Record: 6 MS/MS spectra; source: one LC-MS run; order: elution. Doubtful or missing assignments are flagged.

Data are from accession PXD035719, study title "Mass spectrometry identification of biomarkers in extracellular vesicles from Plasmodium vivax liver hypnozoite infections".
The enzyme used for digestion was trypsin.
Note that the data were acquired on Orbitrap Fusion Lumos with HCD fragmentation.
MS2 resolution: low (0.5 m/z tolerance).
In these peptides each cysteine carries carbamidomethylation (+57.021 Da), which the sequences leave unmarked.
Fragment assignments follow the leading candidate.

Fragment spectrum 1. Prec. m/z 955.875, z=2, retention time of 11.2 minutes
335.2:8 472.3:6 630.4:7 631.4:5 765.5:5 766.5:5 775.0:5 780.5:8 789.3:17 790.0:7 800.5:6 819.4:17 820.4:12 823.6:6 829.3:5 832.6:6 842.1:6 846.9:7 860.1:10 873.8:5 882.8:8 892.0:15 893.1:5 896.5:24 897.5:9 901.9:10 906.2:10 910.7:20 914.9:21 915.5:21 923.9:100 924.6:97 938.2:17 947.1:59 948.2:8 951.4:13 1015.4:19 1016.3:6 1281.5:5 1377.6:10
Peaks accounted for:
| m/z | ion |
|---|---|
| 335.2 | y3 |
| 472.3 | y4 |
| 630.4 | y6 |
| 780.5 | y15-H2O 2+ |
| 789.3 | b8-H2O or y15 2+ |
| 846.9 | y16 2+ |
| 896.5 | y8 |
| 897.5 | y8 iso1 |
| 947.1 | prec-H2O 2+ |
| 1015.4 | b10 |
| 1016.3 | b10 iso1 |
| 1281.5 | b12 |
| 1377.6 | y13 |
Putative peptide: M[+15.9949]ADEAGSEADHEGTHSTK with a sodium ion in place of a proton (+21.982 Da) (unlocalised) - 40%

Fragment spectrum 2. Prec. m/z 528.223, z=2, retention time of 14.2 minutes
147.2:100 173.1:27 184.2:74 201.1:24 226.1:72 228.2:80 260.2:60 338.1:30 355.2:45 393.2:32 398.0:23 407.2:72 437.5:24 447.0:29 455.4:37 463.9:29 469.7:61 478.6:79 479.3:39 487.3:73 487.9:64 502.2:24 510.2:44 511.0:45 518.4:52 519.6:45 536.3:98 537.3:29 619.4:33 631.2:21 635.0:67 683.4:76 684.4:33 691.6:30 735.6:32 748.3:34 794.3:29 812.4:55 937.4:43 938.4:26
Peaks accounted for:
| m/z | ion |
|---|---|
| 147.2 | y1 |
| 226.1 | b2-H2O |
| 260.2 | y2 |
| 355.2 | b3-H2O |
| 398.0 | y6-H2O 2+ |
| 463.9 | y7 2+ |
| 502.2 | y4-H2O |
| 519.6 | prec-H2O 2+ |
| 536.3 | b4 |
| 537.3 | b4 iso1 |
| 683.4 | y5 |
| 684.4 | y5 iso1 |
| 794.3 | y6-H2O |
| 812.4 | y6 |
Putative peptide: ENEM[+31.9898]EMIK - 85%

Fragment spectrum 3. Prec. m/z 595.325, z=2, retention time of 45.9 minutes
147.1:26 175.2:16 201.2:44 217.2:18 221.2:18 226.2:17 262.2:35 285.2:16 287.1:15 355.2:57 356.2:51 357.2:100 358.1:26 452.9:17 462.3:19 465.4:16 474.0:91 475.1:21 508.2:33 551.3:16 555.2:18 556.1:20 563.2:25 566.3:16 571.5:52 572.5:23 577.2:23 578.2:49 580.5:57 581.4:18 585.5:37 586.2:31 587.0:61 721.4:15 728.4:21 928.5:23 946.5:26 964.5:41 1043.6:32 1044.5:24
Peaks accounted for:
| m/z | ion |
|---|---|
| 147.1 | y1 |
| 226.2 | b2-H2O |
| 262.2 | y2 |
| 355.2 | b3-H2O |
| 357.2 | y3-H2O |
| 358.1 | y3-H2O iso1 |
| 462.3 | y4 |
| 474.0 | y8 2+ |
| 586.2 | prec-H2O 2+ |
| 728.4 | b6 |
| 928.5 | b8 |
| 946.5 | y8 |
| 1043.6 | b9 |
| 1044.5 | b9 iso1 |
Putative peptide: RSELLESLN[+0.9840]K - 40%

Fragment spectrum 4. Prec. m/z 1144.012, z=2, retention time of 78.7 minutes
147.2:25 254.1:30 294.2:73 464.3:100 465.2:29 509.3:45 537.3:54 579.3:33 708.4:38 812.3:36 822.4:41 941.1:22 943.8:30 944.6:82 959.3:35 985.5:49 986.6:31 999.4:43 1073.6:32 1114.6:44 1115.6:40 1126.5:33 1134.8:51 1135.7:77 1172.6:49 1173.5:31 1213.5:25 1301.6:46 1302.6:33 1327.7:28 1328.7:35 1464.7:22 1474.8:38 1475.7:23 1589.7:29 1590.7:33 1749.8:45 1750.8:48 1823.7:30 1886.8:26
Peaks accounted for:
| m/z | ion |
|---|---|
| 147.2 | y1 |
| 254.1 | b3-H2O |
| 294.2 | y2 |
| 464.3 | y4 |
| 465.2 | y4 iso1 |
| 509.3 | a5 |
| 537.3 | b5 |
| 579.3 | y5 |
| 708.4 | y6 |
| 812.3 | b7 |
| 822.4 | y7 |
| 943.8 | y15 2+ |
| 959.3 | b8 |
| 985.5 | y8 |
| 986.6 | y8 iso1 |
| 1073.6 | b9 |
| 1114.6 | y9 |
| 1134.8 | prec-H2O 2+ |
| 1172.6 | b10 |
| 1173.5 | b10 iso1 |
| 1213.5 | y10 |
| 1301.6 | b11 |
| 1302.6 | b11 iso1 |
| 1327.7 | y11 |
| 1464.7 | b12 |
| 1474.8 | y12 |
| 1475.7 | y12 iso1 |
| 1589.7 | y13 |
| 1590.7 | y13 iso1 |
| 1749.8 | y14 |
| 1750.8 | y14 iso1 |
| 1886.8 | y15 |
Putative peptide: GTLQHCDFNVEYNEDGLFK at M+1 - 99%

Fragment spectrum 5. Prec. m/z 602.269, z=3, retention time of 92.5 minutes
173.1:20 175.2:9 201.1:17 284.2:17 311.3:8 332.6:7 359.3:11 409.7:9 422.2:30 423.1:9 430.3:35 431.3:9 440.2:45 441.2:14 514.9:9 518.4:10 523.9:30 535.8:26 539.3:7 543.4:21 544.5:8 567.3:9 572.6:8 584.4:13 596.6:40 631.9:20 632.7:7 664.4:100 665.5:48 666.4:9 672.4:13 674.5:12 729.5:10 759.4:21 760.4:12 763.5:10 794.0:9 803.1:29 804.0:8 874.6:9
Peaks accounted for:
| m/z | ion |
|---|---|
| 173.1 | a2 |
| 175.2 | y1 |
| 201.1 | b2 |
| 359.3 | y3 |
| 430.3 | y4 |
| 431.3 | y4 iso1 |
| 514.9 | b9-H2O 2+ |
| 523.9 | b9 2+ |
| 543.4 | y5 |
| 544.5 | y5 iso1 |
| 567.3 | b10 2+ |
| 596.6 | prec-H2O 3+ |
| 631.9 | b11 2+ |
| 672.4 | y6 |
| 729.5 | y13 2+ |
| 759.4 | y7 |
| 760.4 | y7 iso1 |
| 794.0 | y14-H2O 2+ |
| 803.1 | y14 2+ |
| 874.6 | y8 |
Putative peptide: AEFDTSEIDSEIAALR, carrying a calcium ion in place of two protons (+37.947 Da) at an undetermined site - 90%

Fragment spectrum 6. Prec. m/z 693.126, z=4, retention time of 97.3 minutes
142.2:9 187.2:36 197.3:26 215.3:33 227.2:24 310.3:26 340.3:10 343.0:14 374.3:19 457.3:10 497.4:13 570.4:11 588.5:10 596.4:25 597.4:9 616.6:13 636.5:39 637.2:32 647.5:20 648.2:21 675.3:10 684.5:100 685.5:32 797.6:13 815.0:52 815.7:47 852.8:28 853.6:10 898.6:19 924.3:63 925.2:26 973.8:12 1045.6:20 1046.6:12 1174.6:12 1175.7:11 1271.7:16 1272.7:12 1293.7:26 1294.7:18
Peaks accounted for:
| m/z | ion |
|---|---|
| 187.2 | a2 |
| 197.3 | b2-H2O |
| 215.3 | b2 |
| 310.3 | b3-H2O |
| 343.0 | y6 2+ |
| 374.3 | y3 |
| 570.4 | y5-NH3 |
| 636.5 | y11 2+ |
| 684.5 | y6 |
| 685.5 | y6 iso1 |
| 797.6 | y7 |
| 815.0 | y21 3+ |
| 852.8 | y22 3+ |
| 898.6 | y8 |
| 924.3 | y16 2+ |
| 973.8 | y17 2+ |
| 1045.6 | y9 |
| 1046.6 | y9 iso1 |
| 1174.6 | y10 |
| 1175.7 | y10 iso1 |
| 1271.7 | y11 |
| 1272.7 | y11 iso1 |
Putative peptide: LTLPDFHVPEITIPEFTIPNVNLK with a sodium ion in place of a proton (+21.982 Da) (unlocalised) - 40%